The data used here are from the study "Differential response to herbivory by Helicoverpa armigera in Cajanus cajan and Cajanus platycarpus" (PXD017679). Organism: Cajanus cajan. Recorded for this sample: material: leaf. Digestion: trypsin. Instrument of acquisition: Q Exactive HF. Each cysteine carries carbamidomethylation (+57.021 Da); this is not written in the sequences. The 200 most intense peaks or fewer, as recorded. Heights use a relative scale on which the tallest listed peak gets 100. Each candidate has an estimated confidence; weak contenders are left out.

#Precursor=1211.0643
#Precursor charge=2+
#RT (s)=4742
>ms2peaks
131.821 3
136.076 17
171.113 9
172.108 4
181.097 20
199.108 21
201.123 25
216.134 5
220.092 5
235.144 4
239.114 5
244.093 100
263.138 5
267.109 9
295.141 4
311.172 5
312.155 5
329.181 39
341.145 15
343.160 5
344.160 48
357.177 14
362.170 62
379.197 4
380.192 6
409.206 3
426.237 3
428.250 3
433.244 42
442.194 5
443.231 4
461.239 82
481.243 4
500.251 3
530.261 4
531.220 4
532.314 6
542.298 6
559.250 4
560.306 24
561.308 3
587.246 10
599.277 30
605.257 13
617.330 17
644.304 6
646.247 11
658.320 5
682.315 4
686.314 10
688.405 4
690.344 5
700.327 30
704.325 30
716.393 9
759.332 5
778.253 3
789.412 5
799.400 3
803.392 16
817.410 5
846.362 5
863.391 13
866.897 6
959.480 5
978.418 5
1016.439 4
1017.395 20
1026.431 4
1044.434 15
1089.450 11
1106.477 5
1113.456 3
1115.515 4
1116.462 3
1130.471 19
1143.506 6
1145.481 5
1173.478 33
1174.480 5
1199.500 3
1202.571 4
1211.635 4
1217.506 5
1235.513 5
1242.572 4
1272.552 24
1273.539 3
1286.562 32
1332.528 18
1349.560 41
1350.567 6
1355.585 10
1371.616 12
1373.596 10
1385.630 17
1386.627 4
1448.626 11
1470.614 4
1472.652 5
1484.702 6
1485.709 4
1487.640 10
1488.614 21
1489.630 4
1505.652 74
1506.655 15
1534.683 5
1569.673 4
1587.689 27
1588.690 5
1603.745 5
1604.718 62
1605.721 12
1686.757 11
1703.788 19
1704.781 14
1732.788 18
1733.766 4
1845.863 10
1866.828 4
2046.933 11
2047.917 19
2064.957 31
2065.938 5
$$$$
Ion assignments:
- imm(Y), 136.076
- internal-PT-CO, 171.113
- internal-PT-H2O, 181.097
- internal-PT, 199.108
- internal-IS, 201.123
- y2, 220.092
- internal-YV-CO, 235.144
- internal-TH, 239.114
- b3, 244.093
- internal-YV, 263.138
- internal-HE, 267.109
- a4, 329.181
- internal-VNE, 343.160
- internal-PTY-H2O, 344.160
- b4, 357.177
- internal-PTY, 362.170
- internal-HEI, 380.192
- internal-PTYV, 461.239
- internal-THEI, 481.243
- internal-YTHE, 531.220
- internal-PTYVV, 560.306
- internal-PTYVV 13C, 561.308
- y5, 599.277
- internal-PTYVVG, 617.330
- y6-H2O, 682.315
- y6, 700.327
- a8, 789.412
- b8-H2O, 799.400
- b8, 817.410
- y7-NH3, 846.362
- y7, 863.391
- y8, 978.418
- y9-NH3, 1089.450
- y9, 1106.477
- y10-H2O, 1217.506
- y10, 1235.513
- y11-NH3, 1332.528
- y11, 1349.560
- y11 13C, 1350.567
- y12, 1448.626
- y13-H2O, 1487.640
- y13-NH3, 1488.614
- y13-NH3 13C, 1489.630
- y13, 1505.652
- y13 13C, 1506.655
- y14-NH3, 1587.689
- y14-NH3 13C, 1588.690
- y14, 1604.718
- y14 13C, 1605.721
- y15-NH3, 1686.757
- y15, 1703.788
- y15 13C, 1704.781
- y18-H2O, 2046.933
- y18-NH3, 2047.917
- y18, 2064.957
ID: GADIPTYVVGVNEQDYTHEISN
Chance of being right: 0.99
Formula: C105H157N27O39 | Monoisotopic mass: 2420.1132 Da | Explained intensity: 64% | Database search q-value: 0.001 | Protein: Glyceraldehyde-3-phosphate dehydrogenase (KK1_019487, A0A151TCW6) | Location: 205-226 | Protein's organism: Cajanus cajan